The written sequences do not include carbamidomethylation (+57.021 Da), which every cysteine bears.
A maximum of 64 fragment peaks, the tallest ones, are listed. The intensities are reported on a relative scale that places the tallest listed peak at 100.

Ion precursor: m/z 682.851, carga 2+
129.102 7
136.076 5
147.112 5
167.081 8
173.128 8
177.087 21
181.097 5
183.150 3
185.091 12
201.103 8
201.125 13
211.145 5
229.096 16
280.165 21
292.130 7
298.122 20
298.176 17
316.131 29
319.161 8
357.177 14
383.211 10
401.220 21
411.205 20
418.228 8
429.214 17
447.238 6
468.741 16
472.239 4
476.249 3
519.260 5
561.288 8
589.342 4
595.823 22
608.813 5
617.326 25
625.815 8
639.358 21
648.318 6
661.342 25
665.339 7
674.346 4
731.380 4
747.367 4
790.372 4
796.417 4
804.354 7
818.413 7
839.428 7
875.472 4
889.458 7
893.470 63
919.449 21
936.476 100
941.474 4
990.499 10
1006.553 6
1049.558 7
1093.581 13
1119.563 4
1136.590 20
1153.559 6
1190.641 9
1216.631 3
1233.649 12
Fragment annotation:
147.11 y1
319.16 y3
418.23 y4
839.43 y7
936.48 y8
468.74 y8²⁺
1049.56 y9
1136.59 y10
1233.65 y11
617.33 y11²⁺
229.10 b2
316.13 b3
429.21 b4
129.10 y1-H2O
919.45 y8-NH3
1119.56 y10-NH3
608.81 y11-NH3²⁺
298.12 b3-H2O
411.21 b4-H2O
201.10 a2
401.22 a4
167.08 int(PS-H2O)
173.13 int(SL-CO)
183.15 int(LP-CO)
185.09 int(PS)
201.13 int(SL)
211.15 int(LP)
280.17 int(PSL-H2O)
298.18 int(PSL)
136.08 immonium Y
Best candidate: MPSLPSYK(+43.01)VGDK
Match confidence: 0.85
Also possible: none
Calculated mass: 1363.6806 Da
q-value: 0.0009
Source protein: Transketolase (TKT, P29401)
Residues: 303-314
Species: Homo sapiens
Neutral mass: 1363.687 Da
Order not shown by the fragments: S6-K8, G10-D11

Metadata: The sample under study is from Homo sapiens. Sample conditions: material: colon biopsy tissue; clinical group: severe ulcerative colitis; treatment: none (no infliximab history). Digestion enzyme: trypsin. MS2 spectra: HCD, acquired on Orbitrap Exploris 480.